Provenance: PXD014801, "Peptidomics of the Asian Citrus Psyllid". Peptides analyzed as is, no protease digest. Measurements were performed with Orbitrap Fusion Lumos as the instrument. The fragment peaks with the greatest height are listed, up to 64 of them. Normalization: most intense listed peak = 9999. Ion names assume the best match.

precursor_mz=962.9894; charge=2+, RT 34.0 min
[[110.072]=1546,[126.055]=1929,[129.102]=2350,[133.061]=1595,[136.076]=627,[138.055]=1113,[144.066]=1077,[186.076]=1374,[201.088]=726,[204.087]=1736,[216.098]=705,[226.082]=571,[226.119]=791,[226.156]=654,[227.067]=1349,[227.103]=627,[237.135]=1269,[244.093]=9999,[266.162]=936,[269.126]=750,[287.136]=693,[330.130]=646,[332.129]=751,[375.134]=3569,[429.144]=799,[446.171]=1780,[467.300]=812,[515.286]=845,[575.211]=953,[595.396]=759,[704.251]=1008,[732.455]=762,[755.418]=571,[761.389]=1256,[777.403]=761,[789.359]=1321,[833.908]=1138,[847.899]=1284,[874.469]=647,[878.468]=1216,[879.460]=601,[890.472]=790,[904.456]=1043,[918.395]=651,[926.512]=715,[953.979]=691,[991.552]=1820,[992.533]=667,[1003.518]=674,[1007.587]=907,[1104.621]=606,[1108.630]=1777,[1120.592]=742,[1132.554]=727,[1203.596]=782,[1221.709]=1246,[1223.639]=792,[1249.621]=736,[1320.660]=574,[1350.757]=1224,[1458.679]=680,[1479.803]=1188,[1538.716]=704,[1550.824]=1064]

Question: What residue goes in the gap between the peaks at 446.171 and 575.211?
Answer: The difference is 129.040, which corresponds to glutamate (E), residue mass 129.043.

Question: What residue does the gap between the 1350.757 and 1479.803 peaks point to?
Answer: Subtraction gives 129.046, which matches the residue mass of glutamate (E) (129.043).

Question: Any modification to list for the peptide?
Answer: None.

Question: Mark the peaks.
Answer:
ion	m/z
H immonium	110.072
AE internal	201.088
a2	216.098
b2-H2O	226.082
b2-NH3	227.067
HV internal	237.135
b2	244.093
HK internal	266.162
AEE internal	330.130
MAE internal	332.129
b3	375.134
b4-NH3	429.144
b4	446.171
y4	467.300
b5	575.211
y5	595.396
b6	704.251
y6	732.455
b13-H2O²⁺	789.359
b14²⁺	847.899
b15²⁺	904.456
b8	918.395
parent-H2O²⁺	953.979
y8	1007.587
y9	1108.630
y10	1221.709
y11	1350.757
b12	1458.679
y12	1479.803
y13	1550.824

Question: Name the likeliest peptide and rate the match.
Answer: DQMAEELTFQHKHVIV
Confidence: fairly confident

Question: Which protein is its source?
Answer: Uncharacterized protein LOC103510105 isoform X1 (LOC103510105, A0A1S4ECI0), residues 56 to 71.